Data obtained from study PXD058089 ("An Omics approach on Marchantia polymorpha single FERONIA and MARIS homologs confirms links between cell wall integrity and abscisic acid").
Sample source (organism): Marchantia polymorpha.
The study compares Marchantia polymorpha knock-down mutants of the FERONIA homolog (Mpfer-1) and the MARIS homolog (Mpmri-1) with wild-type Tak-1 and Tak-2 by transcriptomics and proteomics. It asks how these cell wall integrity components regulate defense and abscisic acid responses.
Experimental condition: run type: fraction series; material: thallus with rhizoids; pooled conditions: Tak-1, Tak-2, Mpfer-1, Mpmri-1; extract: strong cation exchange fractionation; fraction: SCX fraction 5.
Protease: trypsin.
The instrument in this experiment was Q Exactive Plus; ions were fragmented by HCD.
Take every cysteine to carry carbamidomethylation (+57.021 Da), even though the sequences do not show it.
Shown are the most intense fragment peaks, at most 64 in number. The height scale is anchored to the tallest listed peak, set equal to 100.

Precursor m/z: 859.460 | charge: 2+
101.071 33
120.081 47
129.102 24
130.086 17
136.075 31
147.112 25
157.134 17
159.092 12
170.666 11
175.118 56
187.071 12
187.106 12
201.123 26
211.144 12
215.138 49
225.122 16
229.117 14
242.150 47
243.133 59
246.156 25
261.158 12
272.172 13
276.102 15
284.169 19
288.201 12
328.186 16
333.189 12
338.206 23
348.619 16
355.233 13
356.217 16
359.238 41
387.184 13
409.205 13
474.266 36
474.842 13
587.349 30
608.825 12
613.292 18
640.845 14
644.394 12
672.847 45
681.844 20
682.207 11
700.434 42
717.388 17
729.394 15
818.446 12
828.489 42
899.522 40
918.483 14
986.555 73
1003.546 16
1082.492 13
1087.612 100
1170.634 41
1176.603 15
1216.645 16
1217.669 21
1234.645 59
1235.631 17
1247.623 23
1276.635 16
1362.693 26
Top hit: ELLQM[Oxidation]TSAQLLDIAR (high, 99%)
Modified residues: oxidation on M5 | Chemical formula: C73H128N20O25S | Calculated monoisotopic mass: 1716.9080 Da | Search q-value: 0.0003 | Order not shown by the fragments: E1-L2
Ions assigned: y(1) 175.118, y(2) 246.156, y(3) 359.238, y(4) 474.266, y(5) 587.349, y(6) 700.434, y(7) 828.489, y(8) 899.522, y(9) 986.555, y(10) 1087.612, y(11) 1234.645, y(12) 1362.693, y(12)++ 681.844, b(2) 243.133, b(3) 356.217, y(11)-H2O 1216.645, y(11)-H2O++ 608.825, y(12)-H2O++ 672.847, y(13)-H2O++ 729.394, b(2)-H2O 225.122, b(3)-H2O 338.206, b(5)-H2O 613.292, a(2) 215.138, internal LD-CO 201.123, internal LD 229.117, internal LQ 242.150, internal QM[Oxidation] 276.102, internal LLQ 355.233, Imm-Q 101.071